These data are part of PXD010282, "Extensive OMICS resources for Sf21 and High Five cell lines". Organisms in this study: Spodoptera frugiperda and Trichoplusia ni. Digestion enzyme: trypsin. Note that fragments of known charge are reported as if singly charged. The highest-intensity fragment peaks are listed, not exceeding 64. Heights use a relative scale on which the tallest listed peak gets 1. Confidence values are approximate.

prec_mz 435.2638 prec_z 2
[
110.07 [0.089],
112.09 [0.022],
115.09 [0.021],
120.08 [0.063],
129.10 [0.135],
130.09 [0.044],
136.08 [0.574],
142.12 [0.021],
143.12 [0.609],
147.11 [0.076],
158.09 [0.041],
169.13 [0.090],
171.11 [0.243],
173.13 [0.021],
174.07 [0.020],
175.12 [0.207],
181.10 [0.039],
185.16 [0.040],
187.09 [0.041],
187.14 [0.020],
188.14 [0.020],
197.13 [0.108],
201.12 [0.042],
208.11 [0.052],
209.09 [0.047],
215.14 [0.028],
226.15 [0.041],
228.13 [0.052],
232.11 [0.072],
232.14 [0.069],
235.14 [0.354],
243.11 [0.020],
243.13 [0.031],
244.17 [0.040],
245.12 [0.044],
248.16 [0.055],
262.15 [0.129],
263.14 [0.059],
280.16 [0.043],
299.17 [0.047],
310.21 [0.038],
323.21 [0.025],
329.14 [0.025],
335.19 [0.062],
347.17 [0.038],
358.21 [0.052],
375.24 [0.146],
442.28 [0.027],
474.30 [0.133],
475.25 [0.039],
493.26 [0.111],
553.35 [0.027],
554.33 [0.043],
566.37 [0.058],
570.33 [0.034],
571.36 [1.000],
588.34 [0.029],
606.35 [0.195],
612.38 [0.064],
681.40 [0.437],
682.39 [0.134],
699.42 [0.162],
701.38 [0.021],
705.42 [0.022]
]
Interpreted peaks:
571.36	y5
143.12	a2
681.40	y6-H2O
171.11	b2
175.12	y1
699.42	y6
375.24	y3
682.39	y6-NH3
474.30	y4
262.15	y2
197.13	internal PV
169.13	internal PV-CO
228.13	internal VQ
358.21	y3-NH3
299.17	b3
245.12	y2-NH3
554.33	y5-NH3
201.12	internal LS
158.09	y1-NH3
310.21	internal PVL
112.09	R-NH3 immonium
173.13	internal LS-CO
Peptide call: AVQPVLSR
How sure: 95%
PTMs: none | Precursor error: -0.0 ppm | Intensity explained: 57% | Neutral mass: 868.513 Da | Stretches of unproven order: A1-V2